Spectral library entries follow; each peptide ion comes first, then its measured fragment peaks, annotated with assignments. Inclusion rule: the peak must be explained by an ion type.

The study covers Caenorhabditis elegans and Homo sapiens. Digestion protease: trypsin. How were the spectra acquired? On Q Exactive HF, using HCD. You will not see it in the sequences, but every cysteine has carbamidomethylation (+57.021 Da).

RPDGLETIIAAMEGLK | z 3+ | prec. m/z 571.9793
129.103   14.4 [y1-H2O]
130.086   10.7 [y1-NH3]
143.081   4.6 [internal AA]
147.113   25.5 [y1]
157.133   9.5 [internal IA-CO]
175.089   6.6 [internal AM-CO]
185.129   11.4 [internal IA]
187.144   12.0 [internal TI-CO]
199.180   16.0 [internal II-CO]
203.085   6.8 [internal AM]
213.087   9.8 [internal PD]
215.140   6.3 [internal TI]
227.174   5.6 [internal II]
233.096   4.1 [internal ME-CO]
254.159   8.4 [b2]
260.196   9.5 [y2]
261.090   8.1 [internal ME]
274.121   4.1 [internal AAM]
317.218   44.5 [y3]
318.110   16.1 [internal MEG]
369.189   27.7 [b3]
376.189   29.0 [b7-H2O²⁺]
385.196   20.8 [b7²⁺]
389.148   6.1 [internal AMEG]
426.210   10.4 [b4]
428.250   10.6 [y4-H2O]
432.732   6.2 [b8-H2O²⁺]
441.740   5.8 [b8²⁺]
446.263   24.4 [y4]
498.276   4.8 [b9²⁺]
511.301   4.8 [a5]
539.293   26.1 [b5]
577.301   30.3 [y5]
640.341   6.6 [a6]
648.339   57.3 [y6]
668.336   51.2 [b6]
719.376   96.5 [y7]
741.393   18.9 [a7]
751.373   65.0 [b7-H2O]
769.385   100.0 [b7]
832.461   55.4 [y8]
854.472   41.4 [a8]
864.457   10.0 [b8-H2O]
882.468   65.5 [b8]
945.549   5.7 [y9]
Posterior probability: 0.99

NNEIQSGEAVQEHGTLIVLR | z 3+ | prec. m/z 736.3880
175.119   68.5 [y1]
212.067   46.7 [b2-NH3]
229.094   100.0 [b2]
240.098   20.2 [internal GEA-H2O]
258.109   22.1 [internal GEA]
341.109   42.0 [b3-NH3]
357.176   26.7 [internal NEI]
358.135   98.1 [b3]
761.426   22.7 [y14²⁺]
771.509   41.6 [y7]
804.938   37.4 [y15²⁺]
859.963   20.0 [y16-H2O²⁺]
860.459   53.1 [y16-NH3²⁺]
902.420   18.6 [b17-NH3²⁺]
908.571   48.6 [y8]
1037.609   36.1 [y9]
1165.664   58.0 [y10]
1264.750   19.5 [y11]
Posterior probability: 0.99

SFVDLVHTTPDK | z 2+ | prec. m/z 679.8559
110.072   29.0 [imm H]
120.081   46.8 [imm F]
129.103   40.5 [y1-H2O]
130.087   21.5 [y1-NH3]
147.113   41.0 [y1]
207.113   100.0 [a2]
235.108   58.5 [b2]
244.129   6.8 [y2-H2O]
359.194   24.1 [y3]
449.204   7.9 [b4]
460.240   8.2 [y4]
561.289   7.9 [y5]
698.348   15.8 [y6]
797.412   9.8 [y7]
1025.528   18.4 [y9]
1124.602   9.9 [y10]
Posterior probability: 0.99

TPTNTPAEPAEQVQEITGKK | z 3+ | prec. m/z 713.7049
147.113   66.5 [y1]
171.113   43.4 [a2]
199.107   31.8 [b2]
270.145   22.1 [internal TPA]
287.171   17.2 [internal TGK]
298.140   100.0 [internal PAE]
332.230   25.4 [y3]
357.175   20.5 [internal EQV]
414.196   29.8 [b4]
426.199   36.6 [internal PAEQ]
433.278   51.2 [y4]
497.239   17.5 [b5-H2O]
515.246   47.5 [b5]
546.363   26.5 [y5]
664.366   59.7 [y12²⁺]
675.407   41.4 [y6]
683.339   31.3 [b7]
786.443   34.7 [y7-NH3]
794.372   44.3 [b8-H2O]
795.358   36.0 [b8-NH3]
803.466   78.2 [y7]
812.379   94.9 [b8]
812.927   36.5 [y15²⁺]
902.533   61.5 [y8]
980.476   24.8 [b10]
1013.575   23.9 [y9-NH3]
1030.594   29.8 [y9]
1159.638   34.6 [y10]
1327.726   48.6 [y12]
Posterior probability: 0.99